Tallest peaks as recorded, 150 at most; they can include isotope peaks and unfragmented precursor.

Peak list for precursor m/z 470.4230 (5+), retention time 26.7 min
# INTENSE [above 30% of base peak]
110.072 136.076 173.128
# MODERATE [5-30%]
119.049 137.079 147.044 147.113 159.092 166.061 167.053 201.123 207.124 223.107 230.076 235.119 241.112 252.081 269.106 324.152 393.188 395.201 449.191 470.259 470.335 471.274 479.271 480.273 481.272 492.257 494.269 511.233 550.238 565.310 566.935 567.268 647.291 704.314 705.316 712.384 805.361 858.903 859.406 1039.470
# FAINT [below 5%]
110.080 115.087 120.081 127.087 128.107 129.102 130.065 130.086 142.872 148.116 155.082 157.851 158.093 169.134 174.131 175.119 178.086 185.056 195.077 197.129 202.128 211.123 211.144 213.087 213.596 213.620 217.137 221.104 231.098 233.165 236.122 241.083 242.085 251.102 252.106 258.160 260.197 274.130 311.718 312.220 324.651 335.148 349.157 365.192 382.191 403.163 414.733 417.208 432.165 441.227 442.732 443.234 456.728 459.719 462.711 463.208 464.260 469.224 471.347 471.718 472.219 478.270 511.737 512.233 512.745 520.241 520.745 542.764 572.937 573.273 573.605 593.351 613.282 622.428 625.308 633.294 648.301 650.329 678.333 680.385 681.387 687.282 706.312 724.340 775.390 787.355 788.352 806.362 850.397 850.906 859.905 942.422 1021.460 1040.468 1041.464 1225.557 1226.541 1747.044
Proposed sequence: YSIMHPGTHVWPHTGPTNC[Carbamidomethyl]R
Confidence: 0.99
PTMs: carbamidomethylation on C19
Formula: C103H150N32O28S2
Calculated monoisotopic mass: 2347.0739 Da
Precursor error: +2.0 ppm
Explained intensity: 62%
Organism: Homo sapiens
Peak identities: 175.119 (y1) | 335.148 (y2) | 449.191 (y3) | 550.238 (y4) | 647.291 (y5) | 324.152 (y5++) | 704.314 (y6) | 805.361 (y7) | 942.422 (y8) | 1039.470 (y9) | 520.241 (y9++) | 1225.557 (y10) | 613.282 (y10++) | 858.903 (y15++) | 572.937 (y15+++) | 251.102 (b2) | 158.093 (y1-NH3) | 432.165 (y3-NH3) | 687.282 (y6-NH3) | 787.355 (y7-H2O) | 462.711 (y8-H2O++) | 1021.460 (y9-H2O) | 511.233 (y9-H2O++) | 850.397 (y15-NH3++) | 223.107 (a2) | 127.087 (internal-PG-CO) | 155.082 (internal-PG) | 173.128 (internal-SI-CO) | 201.123 (internal-SI) | 207.124 (internal-HP-CO) | 235.119 (internal-HP) | 241.112 (internal-MH-CO) | 269.106 (internal-MH) | 382.191 (internal-IMH) | 393.188 (internal-HPGT) | 395.201 (internal-GTHV) | 469.224 (internal-SIMH) | 492.257 (internal-PGTHV) | 678.333 (internal-PGTHVW) | 110.072 (imm. H) | 136.076 (imm. Y) | 159.092 (imm. W) | 137.079 (imm. Y 13C) | 174.131 (internal-SI-CO 13C) | 202.128 (internal-SI 13C) | 236.122 (internal-HP 13C) | 324.651 (y5++ 13C) | 463.208 (y8-H2O++ 13C) | 511.737 (y9-H2O++ 13C) | 520.745 (y9++ 13C) | 573.273 (y15+++ 13C) | 573.605 (y15+++ 13C2) | 705.316 (y6 13C) | 788.352 (y7-H2O 13C) | 806.362 (y7 13C) | 850.906 (y15-NH3++ 13C) | 859.406 (y15++ 13C) | 859.905 (y15++ 13C2) | 1040.468 (y9 13C) | 1041.464 (y9 13C2)

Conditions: Species sampled: Homo sapiens. The peptides result from digestion with trypsin. Mass spectrometer: Q Exactive HF. Fragmentation method: HCD.